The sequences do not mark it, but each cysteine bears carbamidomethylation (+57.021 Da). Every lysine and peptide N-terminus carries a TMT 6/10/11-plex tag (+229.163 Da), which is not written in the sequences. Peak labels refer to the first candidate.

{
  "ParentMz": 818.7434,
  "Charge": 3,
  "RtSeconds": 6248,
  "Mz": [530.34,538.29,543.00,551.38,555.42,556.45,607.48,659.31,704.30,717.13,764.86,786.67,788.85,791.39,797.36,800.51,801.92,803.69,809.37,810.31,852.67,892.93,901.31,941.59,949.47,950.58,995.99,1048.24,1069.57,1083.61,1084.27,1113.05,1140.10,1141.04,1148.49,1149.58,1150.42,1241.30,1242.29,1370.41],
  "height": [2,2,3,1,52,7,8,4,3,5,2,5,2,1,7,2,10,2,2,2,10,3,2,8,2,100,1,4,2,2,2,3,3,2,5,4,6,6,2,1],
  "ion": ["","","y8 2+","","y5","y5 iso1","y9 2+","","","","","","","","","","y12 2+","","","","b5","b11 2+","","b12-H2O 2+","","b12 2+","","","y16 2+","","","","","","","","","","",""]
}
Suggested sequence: SFSWDNCDEGKDPAVIR
Chance of being right: 99%
PTMs: only the fixed ones
Calculated mass: 2453.2051 Da
Error: +1.3 ppm
Share of listed intensity explained: 71%
Cleavages seen: 6 of 16
Protein: Ganglioside GM2 activator (GM2A, P17900)
Protein positions: 33-49
Organism: Homo sapiens
Precursor neutral mass: 2453.208 Da
Cleavage: one end was not made by the enzyme
Order not fixed by the main ion series: F2-D5, N6-D8, G10-K11, P13-R17

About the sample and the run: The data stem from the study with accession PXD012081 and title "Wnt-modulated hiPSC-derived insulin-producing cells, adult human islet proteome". Organism(s): Homo sapiens. Enzyme used for proteolysis: trypsin. These are CID spectra acquired on Orbitrap Fusion. Fragment m/z values are accurate only to about 0.5.